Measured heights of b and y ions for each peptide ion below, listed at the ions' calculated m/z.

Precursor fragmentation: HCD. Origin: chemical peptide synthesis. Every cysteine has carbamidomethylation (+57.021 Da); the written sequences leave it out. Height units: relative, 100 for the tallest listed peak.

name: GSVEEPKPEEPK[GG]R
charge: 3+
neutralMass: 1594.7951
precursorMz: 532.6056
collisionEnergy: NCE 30
mz: [145.06,175.12,244.13,257.66,373.17,435.23,499.27,502.21,514.31,547.80,612.32,643.35,676.84,726.38,772.39,869.45,997.54,1094.60]
intensity: [6.0,2.0,4.0,6.0,3.0,19.0,10.0,2.0,18.0,70.0,19.0,6.0,100.0,31.0,3.0,65.0,2.0,3.0]
label: ["b2+","y1+","b3+","y3++","b4+","y6++","y7++","b5+","y3+","y8++","y9++","y4+","y10++","y11++","y5+","y6+","y7+","y8+"]

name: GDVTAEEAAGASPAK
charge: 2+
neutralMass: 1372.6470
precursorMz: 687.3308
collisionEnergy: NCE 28
mz: [147.11,173.06,218.15,272.12,315.20,373.17,401.21,402.23,444.21,465.73,473.27,501.25,530.29,551.77,573.25,601.33,672.37,702.29,773.33,801.41,844.37,901.39,930.45,972.43,1001.49,1059.46,1102.54,1201.61]
intensity: [12.0,9.0,7.0,50.0,90.0,64.0,3.0,77.0,25.0,3.0,14.0,2.0,81.0,10.0,20.0,73.0,74.0,8.0,9.0,71.0,7.0,4.0,100.0,4.0,83.0,3.0,56.0,2.0]
label: ["y1+","b2+","y2+","b3+","y3+","b4+","y9++","y4+","b5+","y10++","y5+","y11++","y6+","y12++","b6+","y7+","y8+","b7+","b8+","y9+","b9+","b10+","y10+","b11+","y11+","b12+","y12+","y13+"]

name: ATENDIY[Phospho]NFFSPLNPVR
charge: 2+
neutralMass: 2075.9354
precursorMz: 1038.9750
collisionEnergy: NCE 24
mz: [175.12,371.24,485.28,531.20,644.29,695.42,782.45,887.32,929.52,1148.43,1190.63,1382.53,1433.66,1546.75]
intensity: [10.0,70.0,11.0,10.0,9.0,100.0,68.0,8.0,56.0,11.0,38.0,11.0,56.0,10.0]
label: ["y1+","y3+","y4+","b5+","b6+","y6+","y7+","b7+","y8+","b9+","y10+","b11+","y11+","y12+"]

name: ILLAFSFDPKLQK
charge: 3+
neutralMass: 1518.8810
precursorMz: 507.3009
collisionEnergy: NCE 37
mz: [147.11,227.18,275.17,307.21,340.26,388.26,438.25,481.77,516.35,555.30,590.82,613.40,647.36,728.43,875.50,962.53,1109.60,1180.64]
intensity: [10.0,55.0,8.0,14.0,4.0,16.0,4.0,10.0,7.0,8.0,4.0,100.0,1.0,12.0,11.0,20.0,7.0,4.0]
label: ["y1+","b2+","y2+","y5++","b3+","y3+","y7++","y8++","y4+","y9++","y10++","y5+","y11++","y6+","y7+","y8+","y9+","y10+"]

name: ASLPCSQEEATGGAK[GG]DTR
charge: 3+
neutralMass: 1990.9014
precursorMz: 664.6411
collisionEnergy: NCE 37
mz: [159.08,175.12,272.16,276.17,317.17,352.69,381.20,391.19,409.71,460.23,633.33,704.37,761.39,812.35,818.41,860.88,873.38,919.46,990.50,1119.54,1248.58,1359.58,1376.64,1463.67,1623.70]
intensity: [14.0,10.0,1.0,100.0,3.0,11.0,8.0,16.0,8.0,7.0,20.0,15.0,32.0,2.0,85.0,14.0,1.0,58.0,44.0,27.0,20.0,4.0,6.0,20.0,3.0]
label: ["b2+","y1+","b3+","y2+","y4++","y5++","y6++","y3+","y7++","y8++","y4+","y5+","y6+","y14++","y7+","y15++","b8+","y8+","y9+","y10+","y11+","b14+","y12+","y13+","y14+"]

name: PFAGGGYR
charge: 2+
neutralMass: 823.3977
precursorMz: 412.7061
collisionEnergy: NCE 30
mz: [175.12,245.13,316.17,395.20,452.23,509.25,580.28,727.35]
intensity: [8.0,23.0,4.0,3.0,5.0,41.0,100.0,81.0]
label: ["y1+","b2+","b3+","y3+","y4+","y5+","y6+","y7+"]

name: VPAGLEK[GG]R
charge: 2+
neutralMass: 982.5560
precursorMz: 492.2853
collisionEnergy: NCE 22
mz: [197.13,268.17,325.19,394.22,417.26,438.27,442.75,546.30,567.31,659.38,716.40,787.44,884.49]
intensity: [8.0,4.0,2.0,4.0,3.0,2.0,100.0,5.0,2.0,2.0,10.0,20.0,6.0]
label: ["b2+","b3+","b4+","y6++","y2+","b5+","y7++","y3+","b6+","y4+","y5+","y6+","y7+"]

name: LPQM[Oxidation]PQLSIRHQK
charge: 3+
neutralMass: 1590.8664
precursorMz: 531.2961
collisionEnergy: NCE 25
mz: [211.14,553.83,627.34,659.36,691.37,723.39,739.90]
intensity: [16.7,83.4,50.0,33.3,100.0,33.3,100.0]
label: ["b2+","y9++","y10++","b11++","y11++","b12++","y12++"]

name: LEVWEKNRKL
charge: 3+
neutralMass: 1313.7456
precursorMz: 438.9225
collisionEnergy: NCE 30
mz: [132.10,243.13,260.20,329.72,394.24,487.28,536.82,592.33,601.34,658.44,787.48,973.56]
intensity: [17.0,30.0,5.0,4.0,5.0,62.0,100.0,33.0,84.0,16.0,27.0,10.0]
label: ["y1+","b2+","y2+","y5++","y6++","y7++","y8++","b9++","y9++","y5+","y6+","y7+"]

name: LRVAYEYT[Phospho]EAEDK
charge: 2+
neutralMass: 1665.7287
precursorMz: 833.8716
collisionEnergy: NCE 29
mz: [147.11,262.14,270.19,369.26,391.18,440.30,462.22,591.26,603.36,703.31,732.40,772.28,895.47,935.34,1205.52,1276.56,1397.55,1405.60,1520.63]
intensity: [46.0,100.0,14.0,5.0,30.0,19.0,60.0,36.0,27.0,5.0,54.0,4.0,36.0,6.0,12.0,11.0,6.0,24.0,15.0]
label: ["y1+","y2+","b2+","b3+","y3+","b4+","y4+","y5+","b5+","b11++","b6+","y6+","b7+","y7+","b9+","b10+","y11+","b11+","b12+"]

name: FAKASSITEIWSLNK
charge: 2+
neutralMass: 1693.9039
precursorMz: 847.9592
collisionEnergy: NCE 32
mz: [147.11,219.11,261.16,347.21,374.24,418.24,445.24,461.27,468.25,505.28,592.31,647.35,705.39,738.91,760.44,774.43,806.44,889.48,935.48,990.53,1048.57,1103.61,1190.64,1234.65,1277.67,1321.68,1348.71,1476.81,1548.81]
intensity: [26.0,20.0,70.0,22.0,26.0,100.0,3.0,78.0,3.0,23.0,13.0,82.0,15.0,75.0,34.0,17.0,9.0,21.0,19.0,62.0,21.0,36.0,45.0,7.0,90.0,6.0,84.0,12.0,3.0]
label: ["y1+","b2+","y2+","b3+","y3+","b4+","y7++","y4+","b9++","b5+","b6+","y5+","b7+","y13++","y6+","y14++","b8+","y7+","b9+","y8+","b10+","y9+","y10+","b11+","y11+","b12+","y12+","y13+","b14+"]

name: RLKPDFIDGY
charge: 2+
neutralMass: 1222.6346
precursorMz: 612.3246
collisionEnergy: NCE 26
mz: [182.08,239.10,270.19,305.69,354.13,379.22,398.29,435.76,467.21,493.28,521.79,610.37,614.28,757.44,826.36,870.52,954.46,985.55,1042.57]
intensity: [17.0,11.0,3.0,1.0,12.0,10.0,25.0,34.0,4.0,100.0,22.0,19.0,6.0,13.0,13.0,28.0,2.0,11.0,4.0]
label: ["y1+","y2+","b2+","b5++","y3+","b6++","b3+","b7++","y4+","b8++","b9++","b5+","y5+","b6+","y7+","b7+","y8+","b8+","b9+"]

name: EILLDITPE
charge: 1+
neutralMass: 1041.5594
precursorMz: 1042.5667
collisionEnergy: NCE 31
mz: [243.13,245.11,346.16,356.22,469.30,584.33,697.41,798.46]
intensity: [64.0,82.0,31.0,98.0,22.0,100.0,19.0,17.0]
label: ["b2+","y2+","y3+","b3+","b4+","b5+","b6+","b7+"]